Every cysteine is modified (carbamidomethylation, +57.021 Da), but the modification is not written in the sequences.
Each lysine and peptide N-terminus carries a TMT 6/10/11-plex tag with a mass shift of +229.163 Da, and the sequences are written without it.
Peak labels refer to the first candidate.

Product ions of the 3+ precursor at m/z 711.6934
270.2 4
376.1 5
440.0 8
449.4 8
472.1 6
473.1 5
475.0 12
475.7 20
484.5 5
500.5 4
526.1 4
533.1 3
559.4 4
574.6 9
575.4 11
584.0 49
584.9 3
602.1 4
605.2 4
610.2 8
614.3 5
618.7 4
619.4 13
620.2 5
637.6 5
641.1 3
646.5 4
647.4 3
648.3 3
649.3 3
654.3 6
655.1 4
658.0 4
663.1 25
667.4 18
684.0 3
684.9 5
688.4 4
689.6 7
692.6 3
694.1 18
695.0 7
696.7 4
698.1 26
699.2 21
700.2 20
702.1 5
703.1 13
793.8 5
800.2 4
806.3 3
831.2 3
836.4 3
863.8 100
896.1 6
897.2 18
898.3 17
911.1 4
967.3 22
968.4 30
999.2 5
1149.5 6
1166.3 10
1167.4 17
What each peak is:
449.4 → y7^2+
472.1 → b2
574.6 → y10-H2O^2+
584.0 → y10^2+
618.7 → b10^2+
619.4 → y11^2+
667.4 → b11^2+
698.1 → b4
702.1 → y6-H3PO4
800.2 → y6
831.2 → y15^2+
897.2 → y7
967.3 → b7
1166.3 → y10
Interpretation: NQPEPTAPATPMTS(ph)LLR
Est. probability: 0.65
Other contenders: NQPEPTAPATPMT(ph)SLLR (0.20)
Protein match: Sodium- and chloride-dependent GABA transporter 2 (Slc6a13, P31649)
Organism: Mus musculus
Neutral mass: 2132.058 Da

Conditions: Biological source: Mus musculus. The sample: strain: Collaborative Cross strains (mixed in multiplex); material: liver; treatment: fasted 6 hours; extract: Fe-NTA phosphopeptide enrichment; multiplexed samples: male and female mice of 58 Collaborative Cross strains plus pooled reference. Cleaved with trypsin. Fragmentation mode: CID. Fragment masses are of low resolution, good to about 0.5 m/z.